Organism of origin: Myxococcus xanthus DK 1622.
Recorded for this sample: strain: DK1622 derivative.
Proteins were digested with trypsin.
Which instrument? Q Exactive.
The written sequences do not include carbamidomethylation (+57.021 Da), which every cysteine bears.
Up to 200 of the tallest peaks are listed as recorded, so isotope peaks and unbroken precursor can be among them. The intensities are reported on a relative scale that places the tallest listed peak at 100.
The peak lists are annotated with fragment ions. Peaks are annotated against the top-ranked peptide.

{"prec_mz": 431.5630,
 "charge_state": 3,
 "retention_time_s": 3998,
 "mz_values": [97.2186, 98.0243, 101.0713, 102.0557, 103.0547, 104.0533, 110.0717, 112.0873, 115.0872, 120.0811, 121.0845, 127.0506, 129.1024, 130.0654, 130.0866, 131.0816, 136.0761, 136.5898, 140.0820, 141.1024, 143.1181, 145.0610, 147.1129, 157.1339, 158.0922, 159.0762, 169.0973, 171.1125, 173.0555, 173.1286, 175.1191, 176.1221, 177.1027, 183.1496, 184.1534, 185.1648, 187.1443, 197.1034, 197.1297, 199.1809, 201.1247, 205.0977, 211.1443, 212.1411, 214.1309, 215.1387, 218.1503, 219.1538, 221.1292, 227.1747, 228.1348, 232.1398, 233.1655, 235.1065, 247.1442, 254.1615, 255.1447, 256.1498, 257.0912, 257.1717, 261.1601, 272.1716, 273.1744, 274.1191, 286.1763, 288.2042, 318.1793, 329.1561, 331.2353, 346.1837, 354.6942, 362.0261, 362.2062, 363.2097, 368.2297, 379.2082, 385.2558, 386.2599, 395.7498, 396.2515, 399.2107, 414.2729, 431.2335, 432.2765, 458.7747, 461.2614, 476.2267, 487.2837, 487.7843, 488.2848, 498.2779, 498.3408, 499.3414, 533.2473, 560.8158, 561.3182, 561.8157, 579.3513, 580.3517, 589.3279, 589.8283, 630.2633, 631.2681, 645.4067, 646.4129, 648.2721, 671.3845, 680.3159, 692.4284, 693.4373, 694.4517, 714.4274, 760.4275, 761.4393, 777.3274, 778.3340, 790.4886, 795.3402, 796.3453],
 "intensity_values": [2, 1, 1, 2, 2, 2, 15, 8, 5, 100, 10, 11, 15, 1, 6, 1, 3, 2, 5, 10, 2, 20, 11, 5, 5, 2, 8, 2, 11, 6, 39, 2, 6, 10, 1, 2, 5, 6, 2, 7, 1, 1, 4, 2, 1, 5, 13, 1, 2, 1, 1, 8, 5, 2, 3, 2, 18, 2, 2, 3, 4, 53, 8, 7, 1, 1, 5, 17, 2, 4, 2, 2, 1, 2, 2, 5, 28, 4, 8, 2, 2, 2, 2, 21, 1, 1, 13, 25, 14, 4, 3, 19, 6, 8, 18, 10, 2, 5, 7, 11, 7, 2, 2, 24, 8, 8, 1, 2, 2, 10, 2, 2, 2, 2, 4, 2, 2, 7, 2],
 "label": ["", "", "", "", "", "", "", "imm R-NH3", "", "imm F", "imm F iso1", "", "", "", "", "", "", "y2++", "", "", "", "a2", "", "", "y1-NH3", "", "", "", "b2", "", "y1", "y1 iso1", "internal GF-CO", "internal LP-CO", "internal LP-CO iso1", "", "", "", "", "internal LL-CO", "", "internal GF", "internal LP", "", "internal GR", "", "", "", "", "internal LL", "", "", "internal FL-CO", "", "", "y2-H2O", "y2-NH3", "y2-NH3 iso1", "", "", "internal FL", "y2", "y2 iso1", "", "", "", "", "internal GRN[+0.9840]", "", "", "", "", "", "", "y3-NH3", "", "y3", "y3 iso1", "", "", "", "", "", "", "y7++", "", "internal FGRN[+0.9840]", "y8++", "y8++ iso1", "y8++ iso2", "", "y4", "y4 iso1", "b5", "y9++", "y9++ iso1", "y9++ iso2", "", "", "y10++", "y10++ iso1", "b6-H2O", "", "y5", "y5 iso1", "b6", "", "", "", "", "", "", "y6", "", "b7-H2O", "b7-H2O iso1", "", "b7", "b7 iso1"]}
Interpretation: DGFGRN[+0.9840]FLLPR, probability 99%
Elemental formula: C59H89N17O16; Precursor error: -0.1 ppm; Matched intensity: 67%; From protein: Large ribosomal subunit protein bL9 (rplI, Q1D289); Position in protein: 23-33; Precursor neutral mass: 1291.667 Da; Order not shown by the fragments: none